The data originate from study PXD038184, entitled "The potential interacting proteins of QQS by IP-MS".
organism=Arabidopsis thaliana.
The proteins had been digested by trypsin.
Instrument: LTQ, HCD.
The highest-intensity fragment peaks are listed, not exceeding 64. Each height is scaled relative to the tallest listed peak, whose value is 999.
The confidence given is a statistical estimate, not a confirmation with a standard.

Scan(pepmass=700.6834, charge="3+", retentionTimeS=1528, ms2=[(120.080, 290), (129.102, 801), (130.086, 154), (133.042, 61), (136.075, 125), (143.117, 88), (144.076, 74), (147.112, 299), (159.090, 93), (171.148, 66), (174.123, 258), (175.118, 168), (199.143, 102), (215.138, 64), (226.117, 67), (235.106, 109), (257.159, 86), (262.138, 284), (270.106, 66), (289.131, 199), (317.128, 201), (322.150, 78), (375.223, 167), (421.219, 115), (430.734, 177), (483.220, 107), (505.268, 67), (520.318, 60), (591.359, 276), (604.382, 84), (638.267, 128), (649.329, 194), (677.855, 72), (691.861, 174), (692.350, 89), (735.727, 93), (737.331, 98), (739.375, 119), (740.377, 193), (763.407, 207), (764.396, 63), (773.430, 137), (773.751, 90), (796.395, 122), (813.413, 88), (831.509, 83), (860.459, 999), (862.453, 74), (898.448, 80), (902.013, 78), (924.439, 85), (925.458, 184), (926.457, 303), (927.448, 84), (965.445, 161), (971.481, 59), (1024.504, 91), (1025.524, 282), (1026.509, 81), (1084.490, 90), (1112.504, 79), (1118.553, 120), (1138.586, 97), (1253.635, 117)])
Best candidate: [+57.0215]-VC[+57.0215]PSHVLDFQPGDAFVVR
Match confidence: 85%
Lower-ranked matches: none of these [15%]
Mods: carbamidomethylation on the N-terminus and carbamidomethylation on C2
Elemental formula: C94H142N26O27S
Mass error: +1.2 ppm
Share of listed intensity explained: 51%
Cleavages seen: 10 of 17
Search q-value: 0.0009
Interpreted peaks:
120.08 → Imm-F
129.10 → a1
133.04 → Imm-C(cam)
171.15 → internal-VV-CO
175.12 → y1
199.14 → internal-VV
226.12 → internal-QP
257.16 → y2-NH3
270.11 → internal-PGD
289.13 → a2
317.13 → b2
322.15 → internal-PSH
421.22 → internal-PSHV
430.73 → y8(2+)
483.22 → b8(2+)
520.32 → y4
591.36 → y5
638.27 → b5
649.33 → internal-PSHVLD
737.33 → b6
763.41 → y7
860.46 → y8
965.45 → b8
971.48 → y9-NH3
1112.50 → b9
1118.55 → y10-NH3